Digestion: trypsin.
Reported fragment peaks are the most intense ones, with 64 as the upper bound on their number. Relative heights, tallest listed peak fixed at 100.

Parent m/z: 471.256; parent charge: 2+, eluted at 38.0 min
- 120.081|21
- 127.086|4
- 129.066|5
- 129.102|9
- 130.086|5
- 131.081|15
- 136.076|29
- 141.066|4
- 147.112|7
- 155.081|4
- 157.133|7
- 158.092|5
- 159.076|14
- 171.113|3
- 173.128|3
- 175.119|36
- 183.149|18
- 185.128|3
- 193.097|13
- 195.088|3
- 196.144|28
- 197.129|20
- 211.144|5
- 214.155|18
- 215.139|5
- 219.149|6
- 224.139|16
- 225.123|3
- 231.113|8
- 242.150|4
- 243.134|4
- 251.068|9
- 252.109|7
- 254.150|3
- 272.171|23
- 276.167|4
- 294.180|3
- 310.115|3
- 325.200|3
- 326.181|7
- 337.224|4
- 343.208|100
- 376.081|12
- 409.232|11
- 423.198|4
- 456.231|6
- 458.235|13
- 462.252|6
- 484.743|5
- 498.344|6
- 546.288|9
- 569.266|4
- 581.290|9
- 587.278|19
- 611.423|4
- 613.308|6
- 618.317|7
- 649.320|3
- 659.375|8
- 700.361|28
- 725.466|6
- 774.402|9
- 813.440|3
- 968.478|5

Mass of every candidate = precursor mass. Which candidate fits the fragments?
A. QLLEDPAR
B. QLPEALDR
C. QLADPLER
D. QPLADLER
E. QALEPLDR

Answer: A, QLLEDPAR. Looking at matched b and y ions, we get 7 for A, 4 for B, 4 for C, 2 for D and 2 for E.

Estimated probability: 99%
Explained peaks:
y3	343.21
y1	175.12
y6	700.36
y5	587.28
a2	214.16
b2-18	224.14
y4	458.24
b5-18	581.29
y3-17	326.18
precursor-18^2	462.25
y1-17	158.09
int LE-28	215.14
b2	242.15
int LE	243.13
b3-18	337.22
y5-18	569.27
y7	813.44
b2-17	225.12
y3-18	325.20